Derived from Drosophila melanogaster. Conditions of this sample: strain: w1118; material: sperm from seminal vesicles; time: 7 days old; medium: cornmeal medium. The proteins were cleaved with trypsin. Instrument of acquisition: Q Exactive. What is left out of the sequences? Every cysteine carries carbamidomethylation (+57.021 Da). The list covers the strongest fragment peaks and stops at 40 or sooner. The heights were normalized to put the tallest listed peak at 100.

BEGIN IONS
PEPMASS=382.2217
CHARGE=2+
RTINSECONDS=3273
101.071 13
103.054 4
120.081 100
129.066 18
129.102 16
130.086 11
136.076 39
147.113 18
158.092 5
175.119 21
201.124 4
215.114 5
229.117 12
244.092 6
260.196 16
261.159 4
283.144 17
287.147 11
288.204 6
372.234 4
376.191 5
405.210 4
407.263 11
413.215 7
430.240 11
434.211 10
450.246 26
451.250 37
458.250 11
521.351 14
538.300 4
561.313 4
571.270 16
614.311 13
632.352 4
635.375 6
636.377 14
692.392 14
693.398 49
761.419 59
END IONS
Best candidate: AGDLFLK
Match confidence: 99%
Modified residues: none
Elemental formula: C36H58N8O10
Calculated monoisotopic mass: 762.4276 Da
Mass error: +1.6 ppm
Cleavages seen: 6 of 6
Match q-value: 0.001
Protein's organism: Drosophila melanogaster
Neutral mass: 762.429 Da
Labelled peaks: 120.081 (immonium F) | 147.113 (y1) | 129.066 (b2) | 129.102 (y1-H2O) | 260.196 (y2) | 692.392 (y6) | 101.071 (a2) | 130.086 (y1-NH3) | 407.263 (y3) | 244.092 (b3) | 635.375 (y5)